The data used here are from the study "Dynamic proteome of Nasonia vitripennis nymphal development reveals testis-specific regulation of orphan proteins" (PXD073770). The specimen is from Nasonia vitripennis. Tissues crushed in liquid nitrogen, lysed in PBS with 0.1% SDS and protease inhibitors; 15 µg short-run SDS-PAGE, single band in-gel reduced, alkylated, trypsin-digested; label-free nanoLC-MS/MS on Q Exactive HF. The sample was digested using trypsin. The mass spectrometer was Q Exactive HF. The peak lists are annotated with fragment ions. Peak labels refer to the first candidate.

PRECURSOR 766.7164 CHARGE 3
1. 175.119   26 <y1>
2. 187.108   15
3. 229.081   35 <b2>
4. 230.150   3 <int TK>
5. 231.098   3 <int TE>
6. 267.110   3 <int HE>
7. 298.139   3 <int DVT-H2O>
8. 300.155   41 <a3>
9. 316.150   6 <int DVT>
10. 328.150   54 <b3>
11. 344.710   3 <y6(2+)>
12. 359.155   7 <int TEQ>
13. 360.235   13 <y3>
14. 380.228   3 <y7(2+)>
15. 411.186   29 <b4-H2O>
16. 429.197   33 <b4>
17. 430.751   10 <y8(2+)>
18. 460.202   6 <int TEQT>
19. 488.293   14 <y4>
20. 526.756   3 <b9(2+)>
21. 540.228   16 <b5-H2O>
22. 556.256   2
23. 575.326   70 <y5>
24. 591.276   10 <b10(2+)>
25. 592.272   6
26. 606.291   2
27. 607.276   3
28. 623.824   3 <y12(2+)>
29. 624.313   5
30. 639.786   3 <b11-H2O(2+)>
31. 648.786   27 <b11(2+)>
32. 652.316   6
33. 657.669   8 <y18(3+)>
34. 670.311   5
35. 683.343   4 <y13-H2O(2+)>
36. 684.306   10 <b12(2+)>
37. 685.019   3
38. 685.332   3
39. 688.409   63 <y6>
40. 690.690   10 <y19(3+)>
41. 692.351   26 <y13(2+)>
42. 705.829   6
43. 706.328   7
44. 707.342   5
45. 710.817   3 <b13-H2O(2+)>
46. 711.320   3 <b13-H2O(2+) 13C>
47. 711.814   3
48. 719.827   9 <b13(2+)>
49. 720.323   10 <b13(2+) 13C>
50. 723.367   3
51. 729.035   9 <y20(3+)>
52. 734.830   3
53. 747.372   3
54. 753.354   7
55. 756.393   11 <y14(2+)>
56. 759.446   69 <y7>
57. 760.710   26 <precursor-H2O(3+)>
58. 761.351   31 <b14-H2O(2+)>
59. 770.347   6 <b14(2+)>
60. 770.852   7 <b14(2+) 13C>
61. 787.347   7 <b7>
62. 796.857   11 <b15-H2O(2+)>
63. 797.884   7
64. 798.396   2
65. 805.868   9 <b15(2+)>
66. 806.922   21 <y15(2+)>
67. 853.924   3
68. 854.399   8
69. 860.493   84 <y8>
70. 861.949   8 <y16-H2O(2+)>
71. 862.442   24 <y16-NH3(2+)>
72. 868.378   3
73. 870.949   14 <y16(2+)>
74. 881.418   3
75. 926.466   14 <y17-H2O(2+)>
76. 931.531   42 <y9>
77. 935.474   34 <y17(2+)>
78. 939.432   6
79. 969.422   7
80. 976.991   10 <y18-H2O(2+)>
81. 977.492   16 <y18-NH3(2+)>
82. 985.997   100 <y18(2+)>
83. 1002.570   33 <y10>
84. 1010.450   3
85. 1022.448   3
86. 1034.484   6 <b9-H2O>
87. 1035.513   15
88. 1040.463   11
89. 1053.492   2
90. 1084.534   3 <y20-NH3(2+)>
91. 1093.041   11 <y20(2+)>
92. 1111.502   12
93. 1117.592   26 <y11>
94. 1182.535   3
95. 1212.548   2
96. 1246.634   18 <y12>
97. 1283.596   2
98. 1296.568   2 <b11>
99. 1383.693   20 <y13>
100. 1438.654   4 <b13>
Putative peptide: [+42.0106]-ADVTEQTKHEDAATAISQGKR
Match confidence: almost certain
Chemical formula: C94H156N30O37
Calculated mass: 2297.1248 Da
Mass error: +1.1 ppm
Backbone bonds with an ion: 19 of 20
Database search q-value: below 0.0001
Source protein: Tetratricopeptide SHNi-TPR domain-containing protein (100121842, A0A7M7GFB5)
Organism: Nasonia vitripennis
Precursor neutral mass: 2297.127 Da
Residues whose order the peaks leave open: G19-K20